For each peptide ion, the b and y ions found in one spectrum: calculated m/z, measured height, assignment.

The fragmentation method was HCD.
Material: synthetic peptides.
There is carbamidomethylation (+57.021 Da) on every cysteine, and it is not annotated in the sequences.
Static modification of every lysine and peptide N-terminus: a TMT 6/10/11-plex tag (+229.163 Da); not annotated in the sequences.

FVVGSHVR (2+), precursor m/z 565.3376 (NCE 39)
175.119/999 y1
274.187/130 y2
377.239/430 b1
411.246/100 y3
428.748/480 b6²⁺
476.307/370 b2
478.282/60 b7²⁺
498.278/50 y4
555.300/210 y5
575.375/140 b3
632.397/180 b4
654.368/270 y6
719.429/599 b5
753.437/320 y7
856.488/190 b6
955.556/170 b7

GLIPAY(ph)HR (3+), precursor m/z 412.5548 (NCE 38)
156.593/20 y2²⁺
175.119/260 y1
287.192/490 b1
312.178/70 y2
313.626/30 y4²⁺
362.152/150 y5²⁺
400.276/999 b2
513.360/230 b3
555.208/160 y3
626.245/360 y4
723.297/320 y5

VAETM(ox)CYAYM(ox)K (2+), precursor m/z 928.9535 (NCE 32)
329.239/999 b1
376.276/759 y1
400.276/599 b2
523.311/200 y2
529.318/789 b3
630.366/430 b4
686.374/200 y3
757.412/120 y4
777.401/140 b5
920.475/290 y5
937.432/90 b6
1080.506/100 y6
1100.495/190 b7
1171.532/200 b8
1328.589/80 y8
1334.596/110 b9
1528.668/70 y10

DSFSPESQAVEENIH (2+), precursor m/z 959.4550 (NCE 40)
156.077/999 y1
269.161/110 y2
345.197/220 b1
383.204/30 y3
432.229/190 b2
512.246/20 y4
579.298/270 b3
641.289/20 y5
666.330/659 b4
892.425/240 b6
979.457/90 b7
1107.516/120 b8
1178.553/110 b9
1277.621/30 b10
1406.664/20 b11
1535.706/10 b12
1649.749/10 b13

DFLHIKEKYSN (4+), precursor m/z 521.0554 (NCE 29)
345.197/222 b1
371.708/777 b4²⁺
404.922/333 b6³⁺
447.936/111 b7³⁺
492.266/333 b2
492.957/222 y8³⁺
567.022/333 b8³⁺
605.350/999 b3
613.861/888 y6²⁺
650.387/111 b10³⁺
670.403/777 y7²⁺
671.400/222 b7²⁺
738.932/111 y8²⁺
742.409/111 b4

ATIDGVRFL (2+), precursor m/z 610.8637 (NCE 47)
132.102/70 y1
279.170/240 y2
301.207/619 b1
402.255/739 b2
435.271/100 y3
471.782/70 b7²⁺
515.339/280 b3
534.340/30 y4
545.316/10 b8²⁺
591.361/999 y5
630.366/649 b4
687.387/609 b5
706.388/60 y6
786.456/100 b6
819.472/30 y7
920.520/40 y8

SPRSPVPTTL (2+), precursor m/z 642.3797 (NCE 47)
132.102/242 y1
233.150/590 y2
317.202/999 b1
334.197/106 y3
377.724/151 b5²⁺
427.258/288 b6²⁺
431.250/348 y4
475.785/136 b7²⁺
526.309/61 b8²⁺
570.356/182 b3
576.832/45 b9²⁺
627.371/45 y6
657.388/76 b4
754.441/121 b5
853.509/151 b6
950.562/30 b7
967.557/136 y9

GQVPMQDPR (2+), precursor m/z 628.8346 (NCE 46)
175.119/569 y1
272.172/999 y2
287.192/160 b1
415.250/549 b2
514.319/190 b3
611.371/10 b4
742.412/20 b5
743.350/10 y6

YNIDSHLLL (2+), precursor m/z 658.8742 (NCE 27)
245.186/20 y2
358.270/10 y3
480.243/959 b6²⁺
495.329/10 y4
536.785/999 b7²⁺
582.361/40 y5
593.327/519 b8²⁺
735.387/110 b4
822.419/90 b5
959.478/50 b6

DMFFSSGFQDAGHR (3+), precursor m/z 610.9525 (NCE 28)
175.119/220 y1
220.622/90 y4²⁺
312.178/70 y2
342.165/110 y6²⁺
345.197/60 b1
369.199/250 y3
415.699/240 y7²⁺
440.236/470 y4
444.210/390 y8²⁺
476.238/240 b2
487.726/270 y9²⁺
531.242/90 y10²⁺
555.263/659 y5
623.306/999 b3
683.322/739 y6
770.374/579 b4
830.390/270 y7
857.406/360 b5
887.412/380 y8
944.439/180 b6
974.444/280 y9
1001.460/609 b7
1061.476/180 y10
1148.528/140 b8

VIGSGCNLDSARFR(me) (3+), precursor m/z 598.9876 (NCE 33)
189.135/220 y1
282.174/20 y4²⁺
325.690/999 y5²⁺
329.239/230 b1
336.203/60 y2
383.204/30 y6²⁺
439.746/40 y7²⁺
442.323/90 b2
496.767/40 y8²⁺
499.344/60 b3
576.783/20 y9²⁺
586.376/90 b4
605.293/40 y10²⁺
643.398/160 b5
648.809/30 y11²⁺
650.373/100 y5
677.320/180 y12²⁺
730.380/110 b12²⁺
733.862/420 y13²⁺
765.400/60 y6
803.428/160 b6
803.914/90 b13²⁺
917.471/130 b7
1145.582/180 b9

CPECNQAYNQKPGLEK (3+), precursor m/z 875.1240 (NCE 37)
376.276/360 y1
386.742/20 y5²⁺
390.201/460 b1
505.318/120 y2
565.371/80 y6²⁺
616.296/90 b3
618.402/70 y3
629.400/70 y7²⁺
675.424/80 y4
686.422/90 y8²⁺
767.953/50 y9²⁺
772.477/999 y5
776.327/60 b4
890.370/70 b5
926.448/180 b11²⁺
1004.538/30 y13²⁺
1018.428/80 b6
1060.027/30 b14²⁺
1089.465/130 b7
1117.586/140 y15²⁺
1124.548/30 b15²⁺
1129.734/50 y6
1252.529/60 b8
1366.572/60 b9
1371.836/20 y8
1494.630/60 b10

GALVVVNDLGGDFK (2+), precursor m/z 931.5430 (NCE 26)
358.229/150 b2
376.276/120 y1
471.313/240 b3
523.344/999 y2
570.381/619 b4
638.371/30 y3
669.450/430 b5
695.393/80 y4
752.414/210 y5
768.518/330 b6
865.498/659 y6
882.561/150 b7
980.525/140 y7
997.588/639 b8
1094.568/310 y8
1110.672/180 b9
1167.693/40 b10
1193.636/360 y9
1292.705/420 y10
1339.742/629 b12
1391.773/190 y11
1486.810/80 b13
1504.857/80 y12
1575.894/30 y13

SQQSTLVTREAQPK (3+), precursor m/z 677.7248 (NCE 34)
317.202/200 b1
473.328/999 y2
615.854/200 b9²⁺
779.923/200 b12²⁺
874.483/200 b6